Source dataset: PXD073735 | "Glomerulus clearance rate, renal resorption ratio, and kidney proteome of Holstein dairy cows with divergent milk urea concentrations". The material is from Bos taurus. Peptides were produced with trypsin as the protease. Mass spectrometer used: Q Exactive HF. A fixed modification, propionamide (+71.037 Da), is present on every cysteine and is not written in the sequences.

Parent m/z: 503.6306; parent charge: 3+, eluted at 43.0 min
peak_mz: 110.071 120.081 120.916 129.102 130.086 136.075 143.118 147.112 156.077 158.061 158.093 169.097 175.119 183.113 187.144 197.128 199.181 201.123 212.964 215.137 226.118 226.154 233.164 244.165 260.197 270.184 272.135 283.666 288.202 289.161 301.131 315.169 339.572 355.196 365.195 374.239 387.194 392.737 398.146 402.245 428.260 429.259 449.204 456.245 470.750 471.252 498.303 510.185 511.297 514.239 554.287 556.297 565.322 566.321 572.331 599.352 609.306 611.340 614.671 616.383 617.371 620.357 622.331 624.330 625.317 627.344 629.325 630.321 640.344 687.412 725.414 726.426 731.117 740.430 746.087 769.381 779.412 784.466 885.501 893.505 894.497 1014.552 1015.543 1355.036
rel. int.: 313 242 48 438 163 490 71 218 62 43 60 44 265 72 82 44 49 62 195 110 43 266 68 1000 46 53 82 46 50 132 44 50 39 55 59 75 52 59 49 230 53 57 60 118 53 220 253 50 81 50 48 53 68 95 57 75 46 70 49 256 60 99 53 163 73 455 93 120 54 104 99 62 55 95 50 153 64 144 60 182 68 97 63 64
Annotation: 129.102 [a2], 175.119 [y1], 616.383 [y5], 402.245 [y3], 893.505 [b9], 624.330 [internal-PKETPA], 784.466 [y7], 289.161 [y2], 456.245 [internal-PKET], 687.412 [y6], 620.357 [y11(2+)], 725.414 [b7], 1014.552 [y9], 272.135 [y2-NH3], 599.352 [y5-NH3], 885.501 [y8], 158.093 [y1-NH3], 392.737 [y7(2+)], 355.196 [internal-PKE], 270.184 [b3]
Match: VGIPKETPAITINR, probability 0.99
Molecular formula: C67H117N19O20; Matched intensity: 28%; Bonds covered: 9 of 13; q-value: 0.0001; Taxon: Bos taurus; Precursor neutral mass: 1507.870 Da; Residues whose order the peaks leave open: V1-I3, P4-K5, I10-T11
Further peaks fit a co-eluting peptide: RILDEIEEHNIK, 3+, precursor 503.61. Ions: 147.112 [y1], 260.197 [y2], 374.239 [y3], 498.303 [b4], 511.297 [y4], 627.344 [b5], 640.344 [y5], 740.430 [b6], 769.381 [y6]